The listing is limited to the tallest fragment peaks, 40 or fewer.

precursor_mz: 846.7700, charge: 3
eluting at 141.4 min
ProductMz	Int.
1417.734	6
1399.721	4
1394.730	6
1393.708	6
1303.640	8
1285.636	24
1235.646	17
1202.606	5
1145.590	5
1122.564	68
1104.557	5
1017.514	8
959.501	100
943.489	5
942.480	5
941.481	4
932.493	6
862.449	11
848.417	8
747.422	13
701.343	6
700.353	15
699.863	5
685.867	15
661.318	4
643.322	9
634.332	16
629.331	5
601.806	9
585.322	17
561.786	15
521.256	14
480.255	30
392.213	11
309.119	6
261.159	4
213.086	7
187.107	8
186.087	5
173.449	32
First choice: K(cm)LDGIDFLGQGTIYPDIIESGTK [0.75]
Fragment annotation: [(392.213, "y4+"), (521.256, "y5+"), (634.332, "y6+"), (747.422, "y7+"), (862.449, "y8+"), (959.501, "y9+"), (480.255, "y9++"), (1122.564, "y10+"), (561.786, "y10++"), (1235.646, "y11+"), (1393.708, "y13+"), (585.322, "b5+"), (700.353, "b6+"), (1017.514, "b9+"), (1145.590, "b10+"), (1202.606, "b11+"), (601.806, "b11++"), (1303.640, "b12+"), (941.481, "y9-H2O+"), (1104.557, "y10-H2O+"), (942.480, "b8-H2O+"), (1285.636, "b12-H2O+"), (643.322, "b12-H2O++"), (1399.721, "b13-NH3+"), (699.863, "b13-H2O++"), (186.087, "internal-GQ"), (213.086, "internal-PD"), (261.159, "internal-FL"), (943.489, "b8-H2O+ 13C")]

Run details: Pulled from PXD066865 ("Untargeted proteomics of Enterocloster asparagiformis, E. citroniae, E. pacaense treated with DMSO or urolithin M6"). The sample: material: cell lysate; treatment: vehicle (DMSO); time: 4 h. The proteins were cleaved with trypsin. Acquired on Orbitrap Fusion.